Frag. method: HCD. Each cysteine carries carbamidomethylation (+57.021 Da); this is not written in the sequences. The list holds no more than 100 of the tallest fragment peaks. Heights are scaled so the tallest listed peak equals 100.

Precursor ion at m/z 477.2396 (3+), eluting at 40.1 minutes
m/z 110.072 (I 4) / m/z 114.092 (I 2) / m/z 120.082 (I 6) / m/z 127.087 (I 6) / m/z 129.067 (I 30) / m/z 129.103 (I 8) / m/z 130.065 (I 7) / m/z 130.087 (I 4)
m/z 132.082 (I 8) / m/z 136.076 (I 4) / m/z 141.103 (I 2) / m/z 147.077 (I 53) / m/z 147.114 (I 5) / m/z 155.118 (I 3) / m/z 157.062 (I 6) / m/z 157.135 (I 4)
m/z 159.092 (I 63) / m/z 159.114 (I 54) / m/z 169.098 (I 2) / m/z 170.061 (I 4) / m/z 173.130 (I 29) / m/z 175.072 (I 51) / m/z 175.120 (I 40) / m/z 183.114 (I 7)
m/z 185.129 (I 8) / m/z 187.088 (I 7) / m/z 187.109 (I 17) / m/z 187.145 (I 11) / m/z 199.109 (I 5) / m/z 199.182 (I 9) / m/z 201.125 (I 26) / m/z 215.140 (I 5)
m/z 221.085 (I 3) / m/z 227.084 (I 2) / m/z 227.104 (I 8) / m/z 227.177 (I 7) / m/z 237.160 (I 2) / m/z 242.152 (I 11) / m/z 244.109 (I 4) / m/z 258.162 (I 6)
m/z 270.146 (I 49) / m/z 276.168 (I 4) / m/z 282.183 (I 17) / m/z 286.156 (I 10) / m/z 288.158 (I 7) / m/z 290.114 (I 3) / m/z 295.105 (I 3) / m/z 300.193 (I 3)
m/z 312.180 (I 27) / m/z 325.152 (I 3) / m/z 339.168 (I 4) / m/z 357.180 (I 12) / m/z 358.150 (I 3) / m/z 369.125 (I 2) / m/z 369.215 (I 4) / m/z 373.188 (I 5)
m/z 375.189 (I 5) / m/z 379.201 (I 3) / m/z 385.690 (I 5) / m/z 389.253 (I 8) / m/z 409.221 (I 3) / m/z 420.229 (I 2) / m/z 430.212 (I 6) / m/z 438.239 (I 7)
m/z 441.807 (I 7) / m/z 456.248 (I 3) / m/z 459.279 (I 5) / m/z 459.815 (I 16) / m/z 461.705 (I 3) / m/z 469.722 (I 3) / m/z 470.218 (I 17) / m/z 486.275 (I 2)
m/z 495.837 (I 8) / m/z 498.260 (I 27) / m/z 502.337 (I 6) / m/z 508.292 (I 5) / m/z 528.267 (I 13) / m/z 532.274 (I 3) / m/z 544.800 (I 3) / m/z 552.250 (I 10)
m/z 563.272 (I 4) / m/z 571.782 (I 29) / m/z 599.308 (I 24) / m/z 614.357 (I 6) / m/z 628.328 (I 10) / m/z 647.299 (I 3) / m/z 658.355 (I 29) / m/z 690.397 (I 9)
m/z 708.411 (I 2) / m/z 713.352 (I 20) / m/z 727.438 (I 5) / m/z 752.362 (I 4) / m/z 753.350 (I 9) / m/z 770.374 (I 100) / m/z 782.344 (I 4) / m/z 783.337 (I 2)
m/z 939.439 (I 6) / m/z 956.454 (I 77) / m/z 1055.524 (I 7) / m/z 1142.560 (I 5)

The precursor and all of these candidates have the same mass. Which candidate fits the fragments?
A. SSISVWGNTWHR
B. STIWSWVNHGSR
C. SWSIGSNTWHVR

Option A: SSISVWGNTWHR. Match counts for b and y ions: 17 for A, 1 for B and 2 for C.

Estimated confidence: high
What each peak is:
H immonium: 110.07
a2: 147.08
b2-H2O: 157.06
W immonium: 159.09
internal SV-CO: 159.11
internal SV-H2O: 169.10
internal SI-CO: 173.13
b2: 175.07
y1: 175.12
internal SI-H2O: 183.11
internal SV: 187.11
internal SI: 201.13
internal WG: 244.11
internal VW-CO: 258.16
b3-H2O: 270.15
internal ISV-H2O: 282.18
internal VW: 286.16
b3: 288.16
internal ISV: 300.19
y2: 312.18
y5(2+): 357.18
internal WGN: 358.15
internal SVW: 373.19
b4: 375.19
y6(2+): 385.69
internal SVWG: 430.21
b5-H2O: 456.25
y7-H2O(2+): 469.72
y7-NH3(2+): 470.22
internal ISVW: 486.28
y3: 498.26
y8(2+): 528.27
y9-NH3(2+): 563.27
y9(2+): 571.78
y4: 599.31
y10(2+): 628.33
y5: 713.35
y6-H2O: 752.36
y6-NH3: 753.35
y6: 770.37
y7: 956.45
y8: 1055.52
y9: 1142.56